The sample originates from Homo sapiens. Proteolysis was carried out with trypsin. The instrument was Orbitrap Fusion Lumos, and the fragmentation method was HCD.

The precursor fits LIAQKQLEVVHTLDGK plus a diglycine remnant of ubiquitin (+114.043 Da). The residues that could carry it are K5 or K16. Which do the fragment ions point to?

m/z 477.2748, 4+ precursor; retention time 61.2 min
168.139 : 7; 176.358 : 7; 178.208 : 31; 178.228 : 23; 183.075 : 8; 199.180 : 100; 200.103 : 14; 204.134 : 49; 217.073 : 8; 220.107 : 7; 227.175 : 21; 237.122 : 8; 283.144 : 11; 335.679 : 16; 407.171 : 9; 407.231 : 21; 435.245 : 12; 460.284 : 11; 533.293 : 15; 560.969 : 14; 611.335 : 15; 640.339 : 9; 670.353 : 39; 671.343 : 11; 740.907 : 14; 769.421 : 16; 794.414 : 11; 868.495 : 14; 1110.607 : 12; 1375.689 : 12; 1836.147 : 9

It sits on K5: LIAQK(+114.04)QLEVVHTLDGK. ion(s): y2 at 204.134, y6++ at 335.679 and y6 at 670.353 | fits: K5 | does not fit: K16.

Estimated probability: 0.99
Peak labels: 199.180 (a2), 200.103 (internal AQ), 204.134 (y2), 227.175 (b2), 335.679 (y6++), 533.293 (y5), 611.335 (y11-NH3++), 670.353 (y6), 740.907 (y12++), 769.421 (y7), 868.495 (y8), 1110.607 (y10)